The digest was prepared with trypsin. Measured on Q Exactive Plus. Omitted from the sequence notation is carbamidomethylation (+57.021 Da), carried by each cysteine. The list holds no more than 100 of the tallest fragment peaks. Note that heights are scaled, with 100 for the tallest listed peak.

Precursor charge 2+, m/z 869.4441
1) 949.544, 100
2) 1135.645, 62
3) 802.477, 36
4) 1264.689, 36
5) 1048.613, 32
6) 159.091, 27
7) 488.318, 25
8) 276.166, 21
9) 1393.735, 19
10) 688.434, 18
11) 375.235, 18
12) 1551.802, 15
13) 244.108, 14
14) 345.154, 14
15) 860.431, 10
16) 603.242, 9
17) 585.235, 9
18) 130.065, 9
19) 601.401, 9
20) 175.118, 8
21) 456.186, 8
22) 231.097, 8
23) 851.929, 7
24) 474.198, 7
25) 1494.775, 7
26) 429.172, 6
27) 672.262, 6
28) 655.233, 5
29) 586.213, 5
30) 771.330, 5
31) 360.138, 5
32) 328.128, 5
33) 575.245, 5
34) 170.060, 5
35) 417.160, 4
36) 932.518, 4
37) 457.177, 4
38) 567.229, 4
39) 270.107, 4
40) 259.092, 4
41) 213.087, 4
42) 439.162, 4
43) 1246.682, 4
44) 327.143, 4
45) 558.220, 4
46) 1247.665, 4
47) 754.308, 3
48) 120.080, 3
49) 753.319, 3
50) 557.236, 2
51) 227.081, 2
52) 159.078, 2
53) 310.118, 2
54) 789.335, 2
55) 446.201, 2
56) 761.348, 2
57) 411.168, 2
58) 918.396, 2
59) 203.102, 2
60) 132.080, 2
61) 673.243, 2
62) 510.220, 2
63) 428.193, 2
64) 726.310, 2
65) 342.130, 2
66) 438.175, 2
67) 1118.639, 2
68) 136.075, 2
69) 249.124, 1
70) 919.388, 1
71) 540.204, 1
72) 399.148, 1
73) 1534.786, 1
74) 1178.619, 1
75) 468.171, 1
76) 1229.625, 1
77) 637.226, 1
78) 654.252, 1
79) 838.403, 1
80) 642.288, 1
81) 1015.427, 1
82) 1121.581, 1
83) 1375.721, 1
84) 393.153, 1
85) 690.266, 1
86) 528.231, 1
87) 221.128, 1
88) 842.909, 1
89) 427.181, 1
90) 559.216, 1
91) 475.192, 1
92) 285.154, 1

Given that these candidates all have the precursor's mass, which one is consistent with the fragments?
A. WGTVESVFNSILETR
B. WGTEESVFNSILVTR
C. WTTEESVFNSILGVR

Choice B (WGTEESVFNSILVTR). The b and y ions that match come to 7 for A, 20 for B and 2 for C.

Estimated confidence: 99%
Annotation: 949.544 y8; 1135.645 y10; 802.477 y7; 1264.689 y11; 1048.613 y9; 159.091 imm. W; 488.318 y4; 276.166 y2; 1393.735 y12; 688.434 y6; 375.235 y3; 1551.802 y14; 244.108 b2; 345.154 b3; 860.431 precursor-H2O(2+); 603.242 b5; 585.235 b5-H2O; 601.401 y5; 175.118 y1; 456.186 b4-H2O; 231.097 int(TE); 474.198 b4; 1494.775 y13; 672.262 b6-H2O; 771.330 b7-H2O; 360.138 int(TEE); 575.245 a5; 417.160 int(GTEE); 932.518 y8-NH3; 259.092 int(EE); 213.087 int(TE-H2O); 1246.682 y11-H2O; 327.143 b3-H2O; 1247.665 y11-NH3; 120.080 imm. F; 159.078 int(GT); 789.335 b7; 446.201 a4; 761.348 a7; 918.396 b8-H2O; 203.102 int(TE-CO); 342.130 int(TEE-H2O); 1375.721 y12-H2O; 690.266 b6